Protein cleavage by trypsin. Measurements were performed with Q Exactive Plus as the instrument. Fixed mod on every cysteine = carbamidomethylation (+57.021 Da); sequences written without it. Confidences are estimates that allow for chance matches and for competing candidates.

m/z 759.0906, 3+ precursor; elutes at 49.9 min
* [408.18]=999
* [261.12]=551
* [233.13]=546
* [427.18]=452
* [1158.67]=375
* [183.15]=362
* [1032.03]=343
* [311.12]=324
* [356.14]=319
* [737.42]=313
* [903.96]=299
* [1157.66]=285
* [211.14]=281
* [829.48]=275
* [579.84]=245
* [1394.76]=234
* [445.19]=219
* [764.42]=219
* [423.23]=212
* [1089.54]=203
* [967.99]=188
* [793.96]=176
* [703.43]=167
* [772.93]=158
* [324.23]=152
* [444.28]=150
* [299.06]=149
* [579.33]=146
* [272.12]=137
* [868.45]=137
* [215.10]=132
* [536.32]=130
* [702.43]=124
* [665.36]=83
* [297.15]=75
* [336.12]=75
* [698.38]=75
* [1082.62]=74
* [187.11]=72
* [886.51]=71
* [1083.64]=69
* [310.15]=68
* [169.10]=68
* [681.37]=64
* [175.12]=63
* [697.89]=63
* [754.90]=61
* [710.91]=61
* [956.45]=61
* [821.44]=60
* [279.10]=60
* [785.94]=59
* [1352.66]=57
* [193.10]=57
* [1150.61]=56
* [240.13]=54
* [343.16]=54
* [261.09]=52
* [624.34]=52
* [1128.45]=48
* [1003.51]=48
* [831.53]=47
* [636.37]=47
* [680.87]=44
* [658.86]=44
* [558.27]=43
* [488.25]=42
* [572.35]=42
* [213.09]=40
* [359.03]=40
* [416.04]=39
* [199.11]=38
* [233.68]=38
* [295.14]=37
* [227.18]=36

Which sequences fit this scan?
TAHLIEVKEEPILLAPIPYE
Probability: 99%

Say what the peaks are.
mz,ion
310.15,b3
311.12,y2
324.23,PIL internal
356.14,EEP internal
408.18,y3
423.23,b4
536.32,b5
624.34,b11^2
665.36,b6
680.87,b12^2
681.37,b12^2 M+1
737.42,b13^2
764.42,b7
793.96,b14^2
829.48,b15^2
1150.61,b10

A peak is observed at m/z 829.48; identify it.
Assignment for m/z 829.48: b15^2, i.e. the first 15 residues (TAHLIEVKEEPILLA), charge 2+.